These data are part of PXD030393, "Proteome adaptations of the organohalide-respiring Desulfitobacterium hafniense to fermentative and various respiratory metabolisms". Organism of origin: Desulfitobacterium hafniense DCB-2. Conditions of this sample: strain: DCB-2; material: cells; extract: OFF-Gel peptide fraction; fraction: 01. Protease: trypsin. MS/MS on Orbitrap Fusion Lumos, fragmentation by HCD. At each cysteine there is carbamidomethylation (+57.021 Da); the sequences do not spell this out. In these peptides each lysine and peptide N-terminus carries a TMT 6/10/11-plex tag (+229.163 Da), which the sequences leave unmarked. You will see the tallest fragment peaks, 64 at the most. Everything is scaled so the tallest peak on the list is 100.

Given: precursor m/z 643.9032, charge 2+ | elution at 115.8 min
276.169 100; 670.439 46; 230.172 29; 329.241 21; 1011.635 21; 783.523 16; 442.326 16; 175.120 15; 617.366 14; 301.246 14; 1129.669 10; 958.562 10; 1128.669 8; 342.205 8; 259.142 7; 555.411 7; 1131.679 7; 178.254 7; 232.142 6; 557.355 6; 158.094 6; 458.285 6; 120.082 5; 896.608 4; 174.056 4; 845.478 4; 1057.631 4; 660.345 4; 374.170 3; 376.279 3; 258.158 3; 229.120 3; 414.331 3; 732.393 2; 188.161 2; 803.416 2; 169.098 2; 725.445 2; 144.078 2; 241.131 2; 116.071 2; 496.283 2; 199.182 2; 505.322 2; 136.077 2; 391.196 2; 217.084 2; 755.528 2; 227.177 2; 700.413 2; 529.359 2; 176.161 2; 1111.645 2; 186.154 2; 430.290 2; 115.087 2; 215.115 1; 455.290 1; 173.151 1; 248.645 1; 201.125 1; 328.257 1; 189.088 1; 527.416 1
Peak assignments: 175.120 is y1, 276.169 is y2, 391.196 is y3, 617.366 is y5, 732.393 is y6, 845.478 is y7, 958.562 is y8, 329.241 is b1, 442.326 is b2, 555.411 is b3, 670.439 is b4, 783.523 is b5, 896.608 is b6, 1011.635 is b7, 158.094 is y1-NH3, 258.158 is y2-H2O, 259.142 is y2-NH3, 374.170 is y3-NH3, 301.246 is a1, 414.331 is a2, 527.416 is a3, 755.528 is a5, 189.088 is int. DT-CO, 199.182 is int. LL-CO, 201.125 is int. LD-CO, 217.084 is int. DT, 227.177 is int. LL, 229.120 is int. LD, 342.205 is int. LLD, 455.290 is int. LLDL, 230.172 is tag ion
Putative IDs:
  VLLDLIDTR 0.99
Mods: only the fixed ones | Calculated monoisotopic mass: 1285.7808 Da | Matched intensity: 77% | Bonds covered: 8 of 8 | Source protein: Metal dependent phosphohydrolase (Dhaf_4439, B8FVP2) | Organism: Desulfitobacterium hafniense | Measured neutral mass: 1285.792 Da | Residues whose order the peaks leave open: none